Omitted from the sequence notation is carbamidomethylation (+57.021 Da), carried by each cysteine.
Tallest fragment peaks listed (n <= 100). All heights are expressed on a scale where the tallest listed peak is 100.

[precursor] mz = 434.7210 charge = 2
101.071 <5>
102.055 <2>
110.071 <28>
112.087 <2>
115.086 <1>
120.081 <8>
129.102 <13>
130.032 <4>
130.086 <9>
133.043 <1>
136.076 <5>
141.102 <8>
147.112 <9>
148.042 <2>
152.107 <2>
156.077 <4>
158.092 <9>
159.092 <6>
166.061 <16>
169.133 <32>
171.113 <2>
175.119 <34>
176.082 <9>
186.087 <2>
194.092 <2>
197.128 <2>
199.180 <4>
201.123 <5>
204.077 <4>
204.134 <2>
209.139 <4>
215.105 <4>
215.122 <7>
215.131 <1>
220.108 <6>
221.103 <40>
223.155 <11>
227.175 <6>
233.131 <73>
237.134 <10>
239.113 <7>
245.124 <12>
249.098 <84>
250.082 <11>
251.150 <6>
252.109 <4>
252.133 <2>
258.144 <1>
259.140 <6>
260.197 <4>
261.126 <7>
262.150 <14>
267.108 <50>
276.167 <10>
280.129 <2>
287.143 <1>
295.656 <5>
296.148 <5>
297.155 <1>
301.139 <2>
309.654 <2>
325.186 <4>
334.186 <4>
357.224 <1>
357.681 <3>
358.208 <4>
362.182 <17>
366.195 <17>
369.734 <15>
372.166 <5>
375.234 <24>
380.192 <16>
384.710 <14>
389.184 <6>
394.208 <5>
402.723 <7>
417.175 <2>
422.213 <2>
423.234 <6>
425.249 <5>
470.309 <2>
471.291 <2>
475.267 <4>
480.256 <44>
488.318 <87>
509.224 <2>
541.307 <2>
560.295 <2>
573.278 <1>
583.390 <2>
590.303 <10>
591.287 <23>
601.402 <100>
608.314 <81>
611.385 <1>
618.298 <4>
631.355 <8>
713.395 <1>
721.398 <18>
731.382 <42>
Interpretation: M(ox)IQGFTR
Estimated probability: 99%
Modifications: oxidation on M1
Formula: C37H61N11O11S
Calculated mass: 867.4273 Da
Precursor error: +0.2 ppm
Intensity explained: 30%
Backbone bonds with an ion: 6 of 6
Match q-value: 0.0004
Neutral mass: 867.427 Da
Order taken from the database: none
Ion assignments:
y1: 175.119
y2: 276.167
y3: 423.234
y4: 480.256
y5: 608.314
y6: 721.398
b2: 261.126
b3: 389.184
y1-NH3: 158.092
y2-NH3: 259.140
y5-H2O: 590.303
y5-NH3: 591.287
y5-H2O^2: 295.656
y5-NH3^2: 296.148
b2-CH4SO: 197.128
b3-CH4SO: 325.186
a2: 233.131
prec-CH4SO^2: 402.723
imm. Q: 101.071
imm. R-NH3: 112.087
imm. F: 120.081

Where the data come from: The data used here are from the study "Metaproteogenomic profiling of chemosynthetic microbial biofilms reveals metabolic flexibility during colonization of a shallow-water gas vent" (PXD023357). The sample: organism: microbial mat metagenome (Epsilon- and Gammaproteobacteria); material: filamentous microbial biofilm; setting: shallow-water marine gas vent, about 3 m depth; extract: total protein, Laemmli buffer and urea, in-gel trypsin digest; method: label-free nanoLC-MS/MS, C18, Q Exactive HF, data-dependent acquisition. Digestion enzyme: trypsin.